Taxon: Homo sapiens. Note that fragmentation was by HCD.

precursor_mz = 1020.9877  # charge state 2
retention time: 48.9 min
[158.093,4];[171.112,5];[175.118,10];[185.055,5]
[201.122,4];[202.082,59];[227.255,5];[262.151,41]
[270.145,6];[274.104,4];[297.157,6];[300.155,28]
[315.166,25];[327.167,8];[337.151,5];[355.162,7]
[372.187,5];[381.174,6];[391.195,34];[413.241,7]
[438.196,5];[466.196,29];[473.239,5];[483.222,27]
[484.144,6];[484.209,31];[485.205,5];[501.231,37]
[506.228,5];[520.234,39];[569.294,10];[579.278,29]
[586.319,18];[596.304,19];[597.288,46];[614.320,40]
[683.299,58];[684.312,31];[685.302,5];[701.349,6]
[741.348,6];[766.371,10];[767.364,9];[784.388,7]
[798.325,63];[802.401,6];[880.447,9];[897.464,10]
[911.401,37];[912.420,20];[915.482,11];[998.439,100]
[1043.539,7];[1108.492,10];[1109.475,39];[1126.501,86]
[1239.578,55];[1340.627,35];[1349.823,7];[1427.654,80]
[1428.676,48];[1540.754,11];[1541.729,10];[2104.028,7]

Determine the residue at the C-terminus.
R, that is, arginine.

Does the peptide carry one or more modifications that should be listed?
None.

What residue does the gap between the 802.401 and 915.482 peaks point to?
Delta = 113.081; match: leucine or isoleucine (L/I) (residue mass 113.084).

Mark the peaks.
m/z 175.12: y1 +R
m/z 262.15: y2 +S
m/z 391.20: y3 +E
m/z 520.23: y4 +E
m/z 683.30: y5 +Y
m/z 798.33: y6 +D
m/z 911.40: y7 +L
m/z 998.44: y8 +S
m/z 1126.50: y9 +Q
m/z 1239.58: y10 +L
m/z 1340.63: y11 +T
m/z 1427.65: y12 +S
m/z 1540.75: y13 +I
m/z 202.08: b2 +SN
m/z 315.17: b3 +L
m/z 372.19: b4 +G
m/z 501.23: b5 +E
m/z 614.32: b6 +I
m/z 701.35: b7 +S
m/z 802.40: b8 +T
m/z 915.48: b9 +L
m/z 1043.54: b10 +Q
m/z 158.09: y1-NH3
m/z 1108.49: y9-H2O
m/z 1109.48: y9-NH3
m/z 185.06: b2-NH3
m/z 297.16: b3-H2O
m/z 355.16: b4-NH3
m/z 483.22: b5-H2O
m/z 484.21: b5-NH3
m/z 596.30: b6-H2O
m/z 597.29: b6-NH3
m/z 684.31: b7-NH3
m/z 784.39: b8-H2O
m/z 897.46: b9-H2O
m/z 473.24: a5
m/z 586.32: a6
m/z 171.11: int. LG
m/z 201.12: int. IS
m/z 300.16: int. LGE
m/z 413.24: int. LGEI

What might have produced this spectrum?
SNLGEISTLQSLDYEESR
Chance of being right: 0.99

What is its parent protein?
Protocadherin gamma-A5 (PCDHGA5, Q9Y5G8), residues 296 to 313.

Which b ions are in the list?
b2, b3, b4, b5, b6, b7, b8, b9 and b10.